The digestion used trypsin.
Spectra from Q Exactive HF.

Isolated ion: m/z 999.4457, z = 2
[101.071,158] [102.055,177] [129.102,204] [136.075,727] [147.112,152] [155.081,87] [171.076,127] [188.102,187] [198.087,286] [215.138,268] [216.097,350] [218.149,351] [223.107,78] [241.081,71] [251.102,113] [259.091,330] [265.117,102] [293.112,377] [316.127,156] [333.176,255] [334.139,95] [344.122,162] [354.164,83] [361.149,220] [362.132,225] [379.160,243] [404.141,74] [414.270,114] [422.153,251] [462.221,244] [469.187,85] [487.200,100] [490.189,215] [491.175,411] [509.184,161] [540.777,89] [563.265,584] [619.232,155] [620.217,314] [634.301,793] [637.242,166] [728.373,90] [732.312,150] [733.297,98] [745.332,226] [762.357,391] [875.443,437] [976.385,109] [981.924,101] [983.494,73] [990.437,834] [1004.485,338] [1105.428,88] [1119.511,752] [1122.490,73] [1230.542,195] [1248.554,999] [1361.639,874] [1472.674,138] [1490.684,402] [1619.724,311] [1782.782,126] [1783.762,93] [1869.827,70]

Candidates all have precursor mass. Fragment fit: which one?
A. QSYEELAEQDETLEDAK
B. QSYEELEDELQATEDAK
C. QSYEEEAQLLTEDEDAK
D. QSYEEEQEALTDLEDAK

The answer is B. Matches among the b and y ions: 13 for A, 19 for B, 12 for C and 12 for D.

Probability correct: 0.99
Fragment ions: 101.07 (a1), 102.06 (imm. E), 129.10 (y1-H2O), 136.08 (imm. Y), 147.11 (y1), 188.10 (a2), 198.09 (b2-H2O), 216.10 (b2), 218.15 (y2), 223.11 (SY-CO internal), 241.08 (EE-H2O internal), 251.10 (SY internal), 259.09 (EE internal), 265.12 (YE-CO internal), 293.11 (YE internal), 333.18 (y3), 361.15 (b3-H2O), 362.13 (b3-NH3), 379.16 (b3), 404.14 (YEE-H2O internal), 422.15 (YEE internal), 462.22 (y4), 487.20 (ELED internal), 490.19 (b4-H2O), 491.18 (b4-NH3), 509.18 (SYEE internal), 563.27 (y5), 619.23 (b5-H2O), 620.22 (b5-NH3), 634.30 (y6), 637.24 (b5), 732.31 (b6-H2O), 733.30 (b6-NH3), 745.33 (y7-NH3), 762.36 (y7), 875.44 (y8), 976.39 (b8-H2O), 990.44 (prec-H2O++), 1004.49 (y9), 1105.43 (b9-H2O), 1119.51 (y10), 1230.54 (y11-H2O), 1248.55 (y11), 1361.64 (y12), 1472.67 (y13-H2O), 1490.68 (y13), 1619.72 (y14), 1782.78 (y15), 1869.83 (y16)